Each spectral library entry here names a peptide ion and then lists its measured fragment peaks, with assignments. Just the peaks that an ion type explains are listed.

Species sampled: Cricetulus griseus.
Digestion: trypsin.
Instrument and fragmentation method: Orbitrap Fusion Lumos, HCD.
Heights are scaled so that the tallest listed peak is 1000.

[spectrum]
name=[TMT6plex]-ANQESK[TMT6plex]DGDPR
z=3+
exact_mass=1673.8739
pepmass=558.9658
mz	relative abundance	ion
158.092	20	y1-NH3
175.119	236	y1
230.170	217	whole tag
254.161	57	y2-H2O
255.145	67	y2-NH3
272.172	1000	y2
273.212	31	a1
301.207	49	b1
415.250	26	b2
515.313	17	a3
543.307	17	b3
616.338	76	b7++
644.852	29	b8++
672.350	41	b4
693.356	27	b9-H2O++
693.848	57	b9-NH3++
702.362	552	b9++
Reliability: very high, 99%

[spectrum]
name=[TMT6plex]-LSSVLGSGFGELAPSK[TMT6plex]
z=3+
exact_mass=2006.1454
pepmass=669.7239
mz	relative abundance	ion
120.081	216	immonium F
177.102	37	internal GF-CO
187.072	65	internal GE
205.097	43	internal GF
230.171	161	whole tag
243.134	17	internal EL
262.119	21	internal GFG
280.684	147	y3++
300.156	26	internal GEL
315.260	19	a1
334.141	31	internal FGE
343.255	49	b1
349.152	14	internal GSGF
376.277	209	y1
428.261	46	y6-H2O++
430.287	40	b2
445.298	15	y2-H2O
456.772	93	y7-H2O++
463.308	247	y2
499.309	26	b3-H2O
517.320	130	b3
542.352	28	y3-H2O
558.818	30	y9-H2O++
560.362	1000	y3
567.823	15	y9++
588.393	78	a4
598.377	58	b4-H2O
616.388	421	b4
631.399	275	y4
701.477	21	a5
729.472	318	b5
744.483	63	y5
786.494	176	b6
845.531	34	a7
855.515	36	b7-H2O
873.526	162	b7
902.552	16	a8
912.537	85	b8-H2O
930.547	419	b8
1049.621	54	a9
1077.616	80	b9
1134.637	87	b10
1235.685	56	a11
1263.681	198	b11
1376.764	15	b12
Reliability: very high, 99%

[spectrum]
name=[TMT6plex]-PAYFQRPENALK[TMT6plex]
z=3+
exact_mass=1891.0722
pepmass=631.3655
mz	relative abundance	ion
120.081	88	immonium F
136.076	182	immonium Y
230.170	1000	whole tag
376.277	545	y1
398.261	115	b2
489.361	114	y2
496.780	81	b6++
560.398	74	y3
561.324	221	b3
609.828	53	b8++
674.441	125	y4
708.392	146	b4
747.917	65	y10++
783.437	63	y11++
836.451	64	b5
900.536	266	y6
975.525	119	b6-NH3
Reliability: very high, 99%

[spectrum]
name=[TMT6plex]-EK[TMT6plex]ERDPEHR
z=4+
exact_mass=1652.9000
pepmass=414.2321
mz	relative abundance	ion
158.092	165	y1-NH3
175.119	1000	y1
227.103	77	internal PE
230.170	387	whole tag
260.635	66	y4-H2O++
269.640	132	y4++
294.168	73	y2-H2O
295.152	115	y2-NH3
312.178	929	y2
331.218	78	a1
334.544	157	b4+++
358.740	187	b2++
359.214	101	b1
364.161	89	internal PEH
372.886	375	b5+++
405.203	77	y6++
423.210	209	y3-H2O
423.260	334	b3++
441.220	155	y3
448.251	119	b7+++
487.309	154	internal K[TMT6plex]E
492.798	200	b4-NH3++
521.245	127	y4-NH3
538.274	971	y4
550.311	446	b5-NH3++
Reliability: very high, 99%

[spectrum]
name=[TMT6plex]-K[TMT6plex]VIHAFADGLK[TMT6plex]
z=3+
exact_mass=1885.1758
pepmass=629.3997
mz	relative abundance	ion
120.081	55	immonium F
209.103	88	internal HA
230.170	838	whole tag
294.218	203	b1++
343.752	438	b2++
376.276	422	y1
400.294	560	b3++
468.823	1000	b4++
489.360	93	y2
504.342	469	b5++
546.381	683	y3
577.876	181	b6++
587.428	255	b1
613.394	89	b7++
658.501	79	a2
661.408	269	y4
670.907	133	b8++
686.496	223	b2
699.419	80	b9++
732.444	334	y5
771.585	60	a3
799.580	224	b3
879.512	369	y6
950.549	304	y7
1087.608	121	y8
Reliability: very high, 99%